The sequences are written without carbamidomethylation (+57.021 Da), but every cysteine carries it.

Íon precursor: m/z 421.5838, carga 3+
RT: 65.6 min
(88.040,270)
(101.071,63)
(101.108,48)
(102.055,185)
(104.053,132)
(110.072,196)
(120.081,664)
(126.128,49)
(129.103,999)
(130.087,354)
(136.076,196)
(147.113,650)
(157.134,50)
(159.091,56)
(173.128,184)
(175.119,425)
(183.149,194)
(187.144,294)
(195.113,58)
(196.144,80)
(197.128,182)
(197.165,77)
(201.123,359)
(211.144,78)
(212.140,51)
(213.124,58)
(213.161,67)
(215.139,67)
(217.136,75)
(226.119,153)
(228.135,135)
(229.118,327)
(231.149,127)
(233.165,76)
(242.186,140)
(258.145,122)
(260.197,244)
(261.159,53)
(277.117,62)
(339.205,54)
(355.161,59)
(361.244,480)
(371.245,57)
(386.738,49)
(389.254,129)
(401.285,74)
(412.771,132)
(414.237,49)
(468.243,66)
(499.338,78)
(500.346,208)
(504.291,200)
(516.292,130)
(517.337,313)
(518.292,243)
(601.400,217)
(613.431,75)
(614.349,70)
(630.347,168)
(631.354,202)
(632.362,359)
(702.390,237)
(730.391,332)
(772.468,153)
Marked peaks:
88.040: imm. D
101.108: a1
102.055: imm. E
120.081: imm. F
129.103: y1-H2O
130.087: y1-NH3
147.113: y1
242.186: b2
258.145: int. GVT
260.197: y2
361.244: y3
371.245: b3-H2O
389.254: b3
517.337: y5
518.292: b4
614.349: b5-NH3
632.362: y6
Interpretation: KLFELDGVTLK
Match confidence: 0.99
Chemical formula: C59H99N13O17; Mass error: +1.1 ppm; Cleavages seen: 8 of 10; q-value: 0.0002; From protein: ATP-dependent Clp protease ATP-binding subunit ClpX (clpX, Q9X5N1); Residues: 338-348

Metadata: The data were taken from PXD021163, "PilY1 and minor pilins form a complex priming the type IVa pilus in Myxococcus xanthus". The sample originates from Myxococcus xanthus DK 1622. Recorded for this sample: strain: DK1622 derivative. Enzymatic digestion was performed using trypsin. Analysis was carried out on Q Exactive.